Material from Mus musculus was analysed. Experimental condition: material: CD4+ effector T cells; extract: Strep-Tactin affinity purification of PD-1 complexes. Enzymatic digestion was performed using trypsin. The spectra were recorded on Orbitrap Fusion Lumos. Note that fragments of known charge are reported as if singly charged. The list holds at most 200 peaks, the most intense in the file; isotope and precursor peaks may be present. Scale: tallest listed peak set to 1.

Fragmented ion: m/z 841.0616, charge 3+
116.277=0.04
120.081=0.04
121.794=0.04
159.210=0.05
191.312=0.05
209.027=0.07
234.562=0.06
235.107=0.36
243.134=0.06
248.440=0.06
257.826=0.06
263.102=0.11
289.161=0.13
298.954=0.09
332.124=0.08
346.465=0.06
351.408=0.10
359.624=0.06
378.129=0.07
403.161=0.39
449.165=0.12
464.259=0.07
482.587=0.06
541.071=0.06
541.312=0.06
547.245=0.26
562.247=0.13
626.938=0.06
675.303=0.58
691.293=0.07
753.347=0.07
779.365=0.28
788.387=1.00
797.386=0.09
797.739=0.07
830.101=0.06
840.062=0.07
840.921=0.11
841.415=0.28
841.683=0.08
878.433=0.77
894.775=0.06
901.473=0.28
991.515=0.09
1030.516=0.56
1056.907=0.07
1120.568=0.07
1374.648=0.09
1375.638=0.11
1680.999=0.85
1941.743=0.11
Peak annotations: y(6) = 788.387 | y(5) = 675.303 | y(8) = 1030.516 | a(2) = 235.107 | y(7) = 901.473 | y(4) = 547.245 | b(5) = 562.247 | y(2) = 289.161 | b(4) = 449.165 | b(2) = 263.102 | y(11) = 1374.648 | b(6) = 691.293 | b(3) = 378.129 | int(LE) = 243.134 | F immonium = 120.081
Putative peptide: DFS(+27.99)ALESQLQDTQELLQEENR, moderate, 80% or something unlisted, very weak, 20%
Observed mass: 2520.163 Da